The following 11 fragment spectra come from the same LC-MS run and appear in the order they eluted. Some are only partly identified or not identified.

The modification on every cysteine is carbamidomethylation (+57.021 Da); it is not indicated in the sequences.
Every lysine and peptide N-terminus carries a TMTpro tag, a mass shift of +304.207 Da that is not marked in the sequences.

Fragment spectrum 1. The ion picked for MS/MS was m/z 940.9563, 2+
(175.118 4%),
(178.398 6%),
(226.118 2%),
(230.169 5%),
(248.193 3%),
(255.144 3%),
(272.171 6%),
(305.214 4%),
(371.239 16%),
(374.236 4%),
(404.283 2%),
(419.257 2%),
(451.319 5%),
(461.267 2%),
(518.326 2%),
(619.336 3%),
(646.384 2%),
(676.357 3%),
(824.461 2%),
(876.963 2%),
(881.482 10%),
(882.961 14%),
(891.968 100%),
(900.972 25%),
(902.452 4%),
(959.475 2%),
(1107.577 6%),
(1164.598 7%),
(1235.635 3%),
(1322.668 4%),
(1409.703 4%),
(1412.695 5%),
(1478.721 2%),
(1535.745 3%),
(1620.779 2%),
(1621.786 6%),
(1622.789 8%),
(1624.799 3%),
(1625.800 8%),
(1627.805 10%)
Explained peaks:
y1 +R 175.118
y2 +P 272.171
y3 +V 371.239
y7 824.461
y8 +G 881.482
y10 +PE 1107.577
y11 +G 1164.598
y12 +A 1235.635
y13 +S 1322.668
y14 +S 1409.703
y2-NH3 255.144
b2-H3PO4 461.267
b4-H3PO4 619.336
b5-H3PO4 676.357
b7-H3PO4 902.452
b8-H3PO4 959.475
b12-H3PO4 1412.695
precursor-H3PO4²⁺ 891.968
internal-PQ 226.118
tag ion 305.214
Best hit: S[+79.9663]SSAGPEGPQLDVPR
Confidence: near certain, 98%
Molecular formula: C70[13C]7H127N20[15N]2O30P
Bonds covered: 10 of 14
Precursor neutral mass: 1879.898 Da

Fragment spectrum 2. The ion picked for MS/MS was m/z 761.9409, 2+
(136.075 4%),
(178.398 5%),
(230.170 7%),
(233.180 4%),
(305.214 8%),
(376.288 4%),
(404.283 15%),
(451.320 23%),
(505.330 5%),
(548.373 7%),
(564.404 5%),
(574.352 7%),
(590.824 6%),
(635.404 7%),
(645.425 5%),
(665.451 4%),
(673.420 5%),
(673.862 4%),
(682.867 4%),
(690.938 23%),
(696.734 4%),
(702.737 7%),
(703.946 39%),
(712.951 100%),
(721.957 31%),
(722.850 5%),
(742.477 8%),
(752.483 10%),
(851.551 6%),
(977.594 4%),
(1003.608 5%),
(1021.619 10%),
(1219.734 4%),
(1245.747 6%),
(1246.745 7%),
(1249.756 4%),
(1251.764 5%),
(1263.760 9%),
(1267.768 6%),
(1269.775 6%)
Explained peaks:
y1 +K 451.320
y2 +L 564.404
y3 +T 665.451
y4 +S 752.483
y5 +V 851.551
b1 +V 404.283
b2 +T 505.330
y7-H3PO4 1021.619
b3-H3PO4 574.352
b4-H3PO4 673.420
a1 376.288
precursor-H3PO4²⁺ 712.951
tag ion 305.214
Best hit: VTS[+79.9663]VSTLK
Confidence: near certain, 98%
Molecular formula: C52[13C]14H118N11[15N]4O22P
Bonds covered: 7 of 7
Precursor neutral mass: 1521.867 Da

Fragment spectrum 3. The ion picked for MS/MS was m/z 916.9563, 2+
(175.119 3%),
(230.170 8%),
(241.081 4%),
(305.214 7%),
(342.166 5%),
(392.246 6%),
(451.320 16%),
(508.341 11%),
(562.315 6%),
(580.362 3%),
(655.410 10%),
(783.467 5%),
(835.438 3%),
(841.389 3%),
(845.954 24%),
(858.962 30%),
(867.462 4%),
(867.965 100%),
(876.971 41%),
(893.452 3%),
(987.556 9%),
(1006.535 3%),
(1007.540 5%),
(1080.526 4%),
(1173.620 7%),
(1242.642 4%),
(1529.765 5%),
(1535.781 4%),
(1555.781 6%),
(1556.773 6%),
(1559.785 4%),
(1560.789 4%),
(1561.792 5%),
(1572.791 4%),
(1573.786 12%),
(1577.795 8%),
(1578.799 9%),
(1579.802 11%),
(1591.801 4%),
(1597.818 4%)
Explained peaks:
y1 +K 451.320
y2 +G 508.341
y3 +F 655.410
y4 +Q 783.467
y6 +GF 987.556
y8 +GE 1173.620
b1 +S 392.246
y9-H3PO4 1242.642
b3-H3PO4 562.315
b8-H3PO4 1080.526
precursor-H3PO4²⁺ 867.965
tag ion 305.214
Best hit: STS[+79.9663]GEGFQFGK
Confidence: very likely, 85%
Other contenders: ST[+79.9663]SGEGFQFGK - long shot, 10%
Same sequence; the site is what is uncertain.
Molecular formula: C66[13C]14H124N15[15N]4O27P
Bonds covered: 7 of 10
Precursor neutral mass: 1831.898 Da

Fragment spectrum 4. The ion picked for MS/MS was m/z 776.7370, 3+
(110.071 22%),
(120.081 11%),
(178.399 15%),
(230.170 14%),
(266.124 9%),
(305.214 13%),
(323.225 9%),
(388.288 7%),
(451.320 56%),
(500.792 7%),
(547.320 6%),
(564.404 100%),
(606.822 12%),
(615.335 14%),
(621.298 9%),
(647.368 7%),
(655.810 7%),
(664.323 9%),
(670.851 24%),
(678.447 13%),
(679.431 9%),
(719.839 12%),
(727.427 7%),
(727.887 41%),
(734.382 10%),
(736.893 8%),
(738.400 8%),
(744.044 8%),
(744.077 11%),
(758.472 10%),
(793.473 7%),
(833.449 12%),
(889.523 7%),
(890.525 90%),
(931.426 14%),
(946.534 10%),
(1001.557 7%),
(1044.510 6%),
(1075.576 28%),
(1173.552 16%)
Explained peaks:
y1 +K 451.320
y2 +I 564.404
y3 +N 678.447
y4 +D 793.473
y5 +P 890.525
b5 931.426
b6 +L 1044.510
b7 +E 1173.552
b8²⁺ +H 655.810
b9²⁺ +Q 719.839
y6-NH3 1001.557
y6-H2O²⁺ 500.792
b3-H3PO4 621.298
b4-H3PO4 734.382
b5-H3PO4 833.449
b6-H3PO4 946.534
b7-H3PO4 1075.576
b8-H3PO4²⁺ 606.822
b9-H3PO4²⁺ 670.851
precursor-H3PO4³⁺ 744.077
internal-HQ 266.124
immonium H 110.071
tag ion 305.214
Best hit: S[+79.9663]CSLVLEHQPDNIK
Confidence: likely, 75%
Other contenders: SCS[+79.9663]LVLEHQPDNIK - long shot, 25%
Same sequence; the site is what is uncertain.
Precursor neutral mass: 2327.189 Da

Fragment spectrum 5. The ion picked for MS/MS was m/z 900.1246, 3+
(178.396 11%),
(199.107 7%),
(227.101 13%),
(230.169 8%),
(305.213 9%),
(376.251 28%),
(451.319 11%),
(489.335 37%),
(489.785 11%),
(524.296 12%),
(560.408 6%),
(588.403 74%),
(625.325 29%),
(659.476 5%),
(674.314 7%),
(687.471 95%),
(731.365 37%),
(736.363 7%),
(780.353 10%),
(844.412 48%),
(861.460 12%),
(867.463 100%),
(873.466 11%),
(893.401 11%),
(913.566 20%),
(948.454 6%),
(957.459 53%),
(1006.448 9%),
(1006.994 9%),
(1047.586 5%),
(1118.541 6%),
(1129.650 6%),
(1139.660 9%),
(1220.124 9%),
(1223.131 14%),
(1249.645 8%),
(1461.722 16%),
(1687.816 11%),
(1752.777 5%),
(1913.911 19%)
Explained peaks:
y1 +K 451.319
y5²⁺ 489.785
y8²⁺ +SDS[+79.9663] 674.314
y10²⁺ +PD 780.353
y12²⁺ +PE 893.401
y14²⁺ +PE 1006.448
b1 +A 376.251
b2 +L 489.335
b3 +V 588.403
b4 +V 687.471
b6 +PE 913.566
b8 +PE 1139.660
y6-H3PO4 1047.586
y6-H3PO4²⁺ 524.296
y8-H3PO4 1249.645
y8-H3PO4²⁺ 625.325
y10-H3PO4 1461.722
y10-H3PO4²⁺ 731.365
y12-H3PO4 1687.816
y12-H3PO4²⁺ 844.412
y14-H3PO4 1913.911
y14-H3PO4²⁺ 957.459
y15-H3PO4²⁺ 1006.994
a3 560.408
a4 659.476
precursor-H3PO4³⁺ 867.463
internal-PE-CO 199.107
internal-PE 227.101
tag ion 305.213
Best hit: ALVVPEPEPDSDS[+79.9663]NQERK
Confidence: near certain, 99%
Molecular formula: C100[13C]14H187N26[15N]4O42P
Bonds covered: 9 of 17
Precursor neutral mass: 2697.352 Da

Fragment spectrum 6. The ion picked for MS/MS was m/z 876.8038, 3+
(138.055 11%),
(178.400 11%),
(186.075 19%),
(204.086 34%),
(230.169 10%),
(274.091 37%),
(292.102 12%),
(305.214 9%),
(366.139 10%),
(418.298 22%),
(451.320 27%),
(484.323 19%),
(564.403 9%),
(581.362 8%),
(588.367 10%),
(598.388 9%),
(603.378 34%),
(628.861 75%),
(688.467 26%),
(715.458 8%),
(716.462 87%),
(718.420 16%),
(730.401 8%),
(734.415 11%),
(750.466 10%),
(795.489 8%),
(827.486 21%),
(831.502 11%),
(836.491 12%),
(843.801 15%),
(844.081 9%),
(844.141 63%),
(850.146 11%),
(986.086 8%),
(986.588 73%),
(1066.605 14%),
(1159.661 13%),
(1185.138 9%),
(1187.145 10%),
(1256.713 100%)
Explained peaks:
y1 +K 451.320
y5 795.489
y8 +VGD 1066.605
b1 +I 418.298
precursor-H3PO4³⁺ 844.141
tag ion 305.214
Best hit: ILDDSKDS[+79.9663]VGDSLSGK
Confidence: toss-up, 50%
Other contenders: ILDDS[+79.9663]KDSVGDSLSGK - long shot, 35%
Same sequence; the site is what is uncertain.
Precursor neutral mass: 2627.390 Da

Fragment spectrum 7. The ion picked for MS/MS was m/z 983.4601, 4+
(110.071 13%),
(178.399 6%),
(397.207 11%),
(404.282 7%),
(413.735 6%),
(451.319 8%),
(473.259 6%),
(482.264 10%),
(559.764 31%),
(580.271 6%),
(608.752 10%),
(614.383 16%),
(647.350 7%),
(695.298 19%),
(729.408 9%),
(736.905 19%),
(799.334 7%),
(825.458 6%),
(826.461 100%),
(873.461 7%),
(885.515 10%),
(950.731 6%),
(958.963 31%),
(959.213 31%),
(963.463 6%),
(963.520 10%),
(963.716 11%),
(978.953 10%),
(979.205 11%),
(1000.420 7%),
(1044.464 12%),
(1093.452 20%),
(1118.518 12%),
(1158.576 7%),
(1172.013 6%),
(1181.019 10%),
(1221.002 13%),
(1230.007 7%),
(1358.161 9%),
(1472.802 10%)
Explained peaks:
y1 +K 451.319
y2 +Y 614.383
y3 +D 729.408
y4 +P 826.461
y4²⁺ 413.735
y5 +H 963.520
y5²⁺ 482.264
y10 1472.802
y10²⁺ 736.905
y12²⁺ +WS 873.461
y18²⁺ 1158.576
y22²⁺ 1358.161
b2 +CD 580.271
b3 +D 695.298
b7²⁺ 608.752
b15²⁺ 1000.420
b17²⁺ +AD 1093.452
b19²⁺ +WS 1230.007
y5-H2O²⁺ 473.259
b7-H3PO4 1118.518
b7-H3PO4²⁺ 559.764
b11-H2O²⁺ 799.334
b17-H3PO4²⁺ 1044.464
b19-H3PO4²⁺ 1181.019
b19-H2O²⁺ 1221.002
precursor-H3PO4⁴⁺ 958.963
precursor-H2O⁴⁺ 978.953
precursor-NH3⁴⁺ 979.205
internal-PGLE 397.207
internal-PGLELH 647.350
immonium H 110.071
precursor-H3PO4⁴⁺ M+1 959.213
Best hit: CDDS[+79.9663]PRTPSNTPSAEADWSPGLELHPDYK
Confidence: toss-up, 45%
Other contenders: CDDSPRT[+79.9663]PSNTPSAEADWSPGLELHPDYK - toss-up, 45%
Same sequence; the site is what is uncertain.
Precursor neutral mass: 3929.811 Da

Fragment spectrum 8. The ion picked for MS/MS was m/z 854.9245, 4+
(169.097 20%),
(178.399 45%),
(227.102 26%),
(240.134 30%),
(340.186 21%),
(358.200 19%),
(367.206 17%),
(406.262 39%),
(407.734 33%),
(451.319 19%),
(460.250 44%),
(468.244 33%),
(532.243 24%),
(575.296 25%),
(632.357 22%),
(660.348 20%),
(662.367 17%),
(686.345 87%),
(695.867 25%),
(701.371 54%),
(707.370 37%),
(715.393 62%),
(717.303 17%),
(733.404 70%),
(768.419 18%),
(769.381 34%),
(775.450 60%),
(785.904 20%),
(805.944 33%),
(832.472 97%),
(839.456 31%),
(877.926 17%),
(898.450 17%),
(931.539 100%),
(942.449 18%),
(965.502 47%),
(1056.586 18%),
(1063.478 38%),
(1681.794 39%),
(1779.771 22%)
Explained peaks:
y4 460.250
y6 +PE 686.345
y9 +PVT[+79.9663] 1063.478
y9²⁺ 532.243
y16 1779.771
b1 +T 406.262
b3 +PE 632.357
b4 +T 733.404
b5 +V 832.472
b6 +V 931.539
y7-H3PO4 769.381
y9-H3PO4 965.502
y16-H3PO4 1681.794
b4-H2O 715.393
internal-PA 169.097
internal-PE 227.102
internal-PAA 240.134
internal-PEL 340.186
internal-PELQ 468.244
Best hit: TPETVVPAAPELQPSTSTDQPVT[+79.9663]PEPTSR
Confidence: very likely, 90%
Molecular formula: C138[13C]7H236N35[15N]2O55P
Bonds covered: 9 of 28
Precursor neutral mass: 3415.669 Da

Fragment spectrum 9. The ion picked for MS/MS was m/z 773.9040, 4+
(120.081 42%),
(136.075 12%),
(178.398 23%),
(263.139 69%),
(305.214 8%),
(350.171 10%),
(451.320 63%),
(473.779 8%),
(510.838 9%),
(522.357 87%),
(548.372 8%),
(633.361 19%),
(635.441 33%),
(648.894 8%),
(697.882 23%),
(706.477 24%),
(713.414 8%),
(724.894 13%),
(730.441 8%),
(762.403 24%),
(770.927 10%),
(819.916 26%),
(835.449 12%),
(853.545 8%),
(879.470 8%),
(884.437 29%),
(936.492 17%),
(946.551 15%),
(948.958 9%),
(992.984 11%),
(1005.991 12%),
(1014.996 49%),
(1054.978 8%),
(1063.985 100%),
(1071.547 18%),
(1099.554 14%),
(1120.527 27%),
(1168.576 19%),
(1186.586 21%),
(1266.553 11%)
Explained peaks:
y1 +K 451.320
y2 +A 522.357
y3 +I 635.441
y4 +A 706.477
y5 +F 853.545
b5²⁺ 633.361
b6²⁺ +E 697.882
b7²⁺ +E 762.403
b8²⁺ +D 819.916
b9²⁺ +E 884.437
b10²⁺ +E 948.958
b12²⁺ +DD 1063.985
b13²⁺ +L 1120.527
b4-H3PO4²⁺ 510.838
b6-H3PO4²⁺ 648.894
b7-H3PO4²⁺ 713.414
b8-H3PO4²⁺ 770.927
b9-H3PO4²⁺ 835.449
b12-H3PO4²⁺ 1014.996
b12-H2O²⁺ 1054.978
b13-H3PO4²⁺ 1071.547
immonium F 120.081
tag ion 305.214
Best hit: KTS[+79.9663]LFEEDEEDDLFAIAK
Confidence: likely, 75%
Other contenders: KT[+79.9663]SLFEEDEEDDLFAIAK - long shot, 25%
Same sequence; the site is what is uncertain.
Precursor neutral mass: 3091.587 Da

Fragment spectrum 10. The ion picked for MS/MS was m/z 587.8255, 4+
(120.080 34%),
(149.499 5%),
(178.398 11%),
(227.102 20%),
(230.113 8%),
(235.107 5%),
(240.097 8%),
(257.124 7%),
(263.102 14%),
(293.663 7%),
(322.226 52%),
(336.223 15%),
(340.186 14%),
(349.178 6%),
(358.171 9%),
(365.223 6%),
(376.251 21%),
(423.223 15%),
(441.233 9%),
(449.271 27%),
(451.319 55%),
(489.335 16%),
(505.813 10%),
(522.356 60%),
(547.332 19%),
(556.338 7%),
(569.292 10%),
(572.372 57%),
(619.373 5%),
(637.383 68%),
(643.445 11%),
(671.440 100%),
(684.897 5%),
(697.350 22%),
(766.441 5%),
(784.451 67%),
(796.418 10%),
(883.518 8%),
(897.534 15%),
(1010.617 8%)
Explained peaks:
y1 +K 451.319
y2 +A 522.356
y3 +D 637.383
y4 +F 784.451
y5 +V 883.518
b1 +A 376.251
b2 +L 489.335
y3-H2O 619.373
y4-H2O 766.441
b3-H3PO4 572.372
b4-H3PO4 671.440
b6-H3PO4 897.534
b7-H3PO4 1010.617
internal-PE 227.102
internal-TQ 230.113
internal-FD-CO 235.107
internal-QQ 257.124
internal-FD 263.102
internal-PEL 340.186
internal-TQQ 358.171
internal-PELT 441.233
internal-PELTQ 569.292
internal-PELTQQ 697.350
immonium F 120.080
Best hit: ALT[+79.9663]VPELTQQVFDAK
Confidence: near certain, 99%
Molecular formula: C91[13C]14H173N20[15N]4O33P
Bonds covered: 7 of 14
Precursor neutral mass: 2347.273 Da

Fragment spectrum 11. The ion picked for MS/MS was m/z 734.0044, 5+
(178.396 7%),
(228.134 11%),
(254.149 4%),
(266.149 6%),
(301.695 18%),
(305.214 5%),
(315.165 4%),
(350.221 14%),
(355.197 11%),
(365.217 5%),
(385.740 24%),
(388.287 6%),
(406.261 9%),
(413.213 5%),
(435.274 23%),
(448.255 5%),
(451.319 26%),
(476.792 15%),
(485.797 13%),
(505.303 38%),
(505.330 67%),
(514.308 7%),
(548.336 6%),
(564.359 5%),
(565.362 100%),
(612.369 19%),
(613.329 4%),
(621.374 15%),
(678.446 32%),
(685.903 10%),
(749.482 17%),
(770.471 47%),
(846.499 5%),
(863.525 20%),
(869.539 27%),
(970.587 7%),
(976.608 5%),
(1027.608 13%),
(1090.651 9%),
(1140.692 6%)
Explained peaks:
y1 +K 451.319
y2 +N 565.362
y3 +I 678.446
y4 +A 749.482
y5 +N 863.525
y6 +L 976.608
y7 +N 1090.651
b1 +T 406.261
b2 +V 505.330
b5 +PPA 770.471
b6 +V 869.539
b7 +T 970.587
b8 +G 1027.608
b9 +I 1140.692
y2-NH3 548.336
y5-NH3 846.499
internal-IN 228.134
internal-PPA 266.149
internal-SIN 315.165
internal-VPPA 365.217
internal-NLNA 413.213
tag ion 305.214
Best hit: TVPPAVTGITFLSGGQSEEEASINLNAINK
Confidence: very likely, 90%
Molecular formula: C149[13C]14H267N37[15N]4O53
Bonds covered: 14 of 29
Precursor neutral mass: 3664.986 Da

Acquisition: Sample source (organism): Homo sapiens. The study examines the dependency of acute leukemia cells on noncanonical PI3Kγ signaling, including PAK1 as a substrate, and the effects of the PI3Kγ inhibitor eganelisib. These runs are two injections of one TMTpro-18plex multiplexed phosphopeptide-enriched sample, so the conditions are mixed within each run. Recorded for this sample: extract: phosphopeptide enrichment (Fe-NTA). The proteins underwent trypsin digestion. Fragment spectra were generated by HCD and measured on Orbitrap Fusion Lumos.